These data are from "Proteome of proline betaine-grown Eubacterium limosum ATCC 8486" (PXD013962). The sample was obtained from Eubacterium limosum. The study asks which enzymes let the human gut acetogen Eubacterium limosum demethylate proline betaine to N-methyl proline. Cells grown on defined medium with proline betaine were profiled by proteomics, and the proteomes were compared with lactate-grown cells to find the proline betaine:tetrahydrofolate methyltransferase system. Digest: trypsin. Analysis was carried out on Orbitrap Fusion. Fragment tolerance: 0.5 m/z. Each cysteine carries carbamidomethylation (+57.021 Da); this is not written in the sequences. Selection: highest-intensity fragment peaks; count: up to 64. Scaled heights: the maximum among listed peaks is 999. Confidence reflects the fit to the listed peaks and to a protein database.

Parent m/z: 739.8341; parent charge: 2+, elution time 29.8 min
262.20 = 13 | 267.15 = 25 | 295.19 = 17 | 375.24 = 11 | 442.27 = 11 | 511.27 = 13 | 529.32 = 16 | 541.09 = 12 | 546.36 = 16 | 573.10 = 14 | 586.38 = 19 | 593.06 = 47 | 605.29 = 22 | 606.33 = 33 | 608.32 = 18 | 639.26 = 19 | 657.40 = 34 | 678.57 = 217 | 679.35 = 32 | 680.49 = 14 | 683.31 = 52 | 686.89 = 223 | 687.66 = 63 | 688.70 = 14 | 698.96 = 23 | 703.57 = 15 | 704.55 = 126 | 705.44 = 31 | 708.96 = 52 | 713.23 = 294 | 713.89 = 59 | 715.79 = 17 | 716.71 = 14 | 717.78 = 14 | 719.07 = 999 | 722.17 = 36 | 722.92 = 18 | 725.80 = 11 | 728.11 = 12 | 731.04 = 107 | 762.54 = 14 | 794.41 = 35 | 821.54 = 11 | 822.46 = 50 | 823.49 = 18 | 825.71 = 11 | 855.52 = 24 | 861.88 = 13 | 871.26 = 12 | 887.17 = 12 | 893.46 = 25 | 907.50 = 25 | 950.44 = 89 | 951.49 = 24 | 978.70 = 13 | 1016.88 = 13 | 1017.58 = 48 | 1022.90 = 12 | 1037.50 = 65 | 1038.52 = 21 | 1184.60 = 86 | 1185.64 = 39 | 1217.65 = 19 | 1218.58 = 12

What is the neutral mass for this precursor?
The m/z less the proton mass (1.00728), all multiplied by 2, is 1477.654 Da.

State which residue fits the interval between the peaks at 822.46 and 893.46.
The gap is 71.00, which matches alanine (A), residue mass 71.04.

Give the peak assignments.
267.15 [a2] | 593.06 [y11++] | 606.33 [y5] | 657.40 [b6] | 731.04 [prec-H2O++] | 822.46 [y7] | 823.49 [y7 isotope] | 855.52 [b8-H2O] | 893.46 [y8] | 950.44 [y9] | 951.49 [y9 isotope] | 1037.50 [y10] | 1038.52 [y10 isotope] | 1184.60 [y11] | 1185.64 [y11 isotope]

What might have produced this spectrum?
FFFSGASECALDK
Reliability: 99%

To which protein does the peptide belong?
Transcriptional regulator MraZ (mraZ, A0AAC9QYJ2), residues 71 to 83.

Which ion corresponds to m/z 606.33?
The identity of the m/z 606.33 peak is y5: the last 5 residues (CALDK), charge 1+.

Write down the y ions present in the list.
y5, y7, y8, y9, y10 and y11.

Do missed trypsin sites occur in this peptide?
Zero.